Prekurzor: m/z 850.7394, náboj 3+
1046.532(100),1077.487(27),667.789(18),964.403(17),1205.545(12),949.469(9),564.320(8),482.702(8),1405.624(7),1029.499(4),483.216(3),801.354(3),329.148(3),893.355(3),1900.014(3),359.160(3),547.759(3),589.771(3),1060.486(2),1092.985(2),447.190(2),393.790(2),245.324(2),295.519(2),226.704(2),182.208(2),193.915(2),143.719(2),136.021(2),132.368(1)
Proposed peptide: [+43.0058]-SVEMHHEALQEAVPGDNVGFNVK
Match probability: 0.40
Other possibilities: anything else, 0.60
Matched peaks: 564.320 (y5); 949.469 (y9); 1046.532 (y10); 359.160 (b3); 893.355 (b7); 447.190 (b7 2+); 964.403 (b8); 482.702 (b8 2+); 1077.487 (b9); 1205.545 (b10); 667.789 (b11 2+); 1405.624 (b12); 1029.499 (y10-NH3); 329.148 (int QEA)

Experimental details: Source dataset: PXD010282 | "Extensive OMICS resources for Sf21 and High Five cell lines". Species in the dataset: Spodoptera frugiperda and Trichoplusia ni. Recorded for this sample: strain: High Five; material: cells; extract: tryptic peptides, high pH reversed-phase prefractionated; method: MaxQuant Andromeda peak list, HCD FTMS. The sample was digested using trypsin. Multiply charged fragments may be listed at their singly charged m/z, since the data were charge-deconvoluted.